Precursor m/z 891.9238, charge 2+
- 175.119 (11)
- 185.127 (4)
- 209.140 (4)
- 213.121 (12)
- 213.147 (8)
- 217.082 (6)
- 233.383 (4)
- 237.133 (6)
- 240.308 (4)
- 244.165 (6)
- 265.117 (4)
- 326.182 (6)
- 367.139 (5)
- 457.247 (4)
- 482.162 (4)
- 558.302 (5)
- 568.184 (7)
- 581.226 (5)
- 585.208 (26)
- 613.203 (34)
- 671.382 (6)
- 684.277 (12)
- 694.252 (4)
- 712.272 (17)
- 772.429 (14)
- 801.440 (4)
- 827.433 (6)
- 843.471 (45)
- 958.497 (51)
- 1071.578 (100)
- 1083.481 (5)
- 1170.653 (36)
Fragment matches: 175.119: y1+, 209.140: int(HV-CO), 237.133: int(HV), 326.182: y3-NH3+, 367.139: int(NDH), 457.247: y5+, 482.162: int(DNDH), 558.302: y6+, 585.208: a5+, 613.203: b5+, 671.382: y7+, 684.277: a6+, 694.252: b6-H2O+, 712.272: b6+, 772.429: y8+, 843.471: y9+, 958.497: y10+, 1071.578: y11+, 1170.653: y12+
Hits:
1) MDNDHVIDATLTGGPAR 99%
PTMs: none
Calculated mass: 1781.8366 Da
Error: -2.0 ppm
Bond coverage: 9 of 16
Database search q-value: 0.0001
Source protein: Histone-lysine N-methyltransferase 2C (KMT2C, Q8NEZ4)
Taxon: Homo sapiens
Residues the ladder does not order: M1-H5, G13-A16

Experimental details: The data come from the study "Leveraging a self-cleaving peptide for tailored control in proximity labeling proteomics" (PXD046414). Source species: Homo sapiens. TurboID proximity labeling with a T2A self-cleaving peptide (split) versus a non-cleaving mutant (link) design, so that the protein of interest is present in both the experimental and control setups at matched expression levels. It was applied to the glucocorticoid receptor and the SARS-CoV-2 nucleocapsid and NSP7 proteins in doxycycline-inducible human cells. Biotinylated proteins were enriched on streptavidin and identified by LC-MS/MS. Proteolysis: trypsin. The mass spectrometer was Q Exactive HF. The peak lists were processed by MaxQuant, which moves fragments of known charge to their 1+ m/z.